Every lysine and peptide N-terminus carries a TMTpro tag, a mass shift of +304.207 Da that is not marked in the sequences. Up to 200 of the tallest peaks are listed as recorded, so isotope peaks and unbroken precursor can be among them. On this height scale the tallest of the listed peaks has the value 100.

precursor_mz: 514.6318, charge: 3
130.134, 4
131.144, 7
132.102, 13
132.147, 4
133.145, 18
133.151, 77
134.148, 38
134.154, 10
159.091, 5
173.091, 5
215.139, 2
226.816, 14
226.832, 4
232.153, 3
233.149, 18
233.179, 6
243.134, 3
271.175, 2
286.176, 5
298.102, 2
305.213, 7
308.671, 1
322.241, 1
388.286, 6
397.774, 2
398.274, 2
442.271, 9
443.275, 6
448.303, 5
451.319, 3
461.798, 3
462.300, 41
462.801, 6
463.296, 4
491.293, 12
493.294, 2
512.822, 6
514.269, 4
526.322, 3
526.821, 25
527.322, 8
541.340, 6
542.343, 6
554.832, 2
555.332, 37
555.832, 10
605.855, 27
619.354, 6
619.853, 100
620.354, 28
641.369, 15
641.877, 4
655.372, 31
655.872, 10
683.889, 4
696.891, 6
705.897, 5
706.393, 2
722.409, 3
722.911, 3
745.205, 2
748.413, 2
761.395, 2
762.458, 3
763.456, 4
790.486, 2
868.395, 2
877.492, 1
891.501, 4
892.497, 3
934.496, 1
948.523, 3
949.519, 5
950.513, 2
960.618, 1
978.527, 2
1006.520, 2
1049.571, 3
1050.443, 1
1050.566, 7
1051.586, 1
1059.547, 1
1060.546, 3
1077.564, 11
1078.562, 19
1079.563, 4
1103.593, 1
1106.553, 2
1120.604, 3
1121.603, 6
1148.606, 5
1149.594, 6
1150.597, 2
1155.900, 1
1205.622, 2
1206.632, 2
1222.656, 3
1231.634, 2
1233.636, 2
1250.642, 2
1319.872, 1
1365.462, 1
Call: WKEGEATL (prob. 0.99)
Modified residues: only the fixed ones
Formula: C58[13C]14H114N12[15N]4O20
Theoretical neutral mass: 1540.8746 Da
Precursor mass error: -0.7 ppm
Cleavages seen: 7 of 7
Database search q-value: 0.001
Order not shown by the fragments: none
Assignments:
130.13,tag reporter
131.14,tag reporter
132.15,tag reporter
133.15,tag reporter
133.15,tag reporter
134.15,tag reporter
134.15,tag reporter
159.09,immonium W
173.09,int(AT)
215.14,y_2-H2O
233.15,y_2
286.18,y_3-H2O
305.21,cleaved tag
462.30,b_2++
462.80,b_2++ iso1
463.30,a_1
491.29,b_1
526.82,b_3++
527.32,b_3++ iso1
555.33,b_4++
555.83,b_4++ iso1
619.85,b_5++
620.35,b_5++ iso1
655.37,b_6++
655.87,b_6++ iso1
696.89,b_7-H2O++
705.90,b_7++
706.39,b_7++ iso1
748.41,int(KEGE)
1051.59,y_7

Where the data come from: The proteins underwent trypsin digestion. The peptides were measured on Orbitrap Fusion Lumos.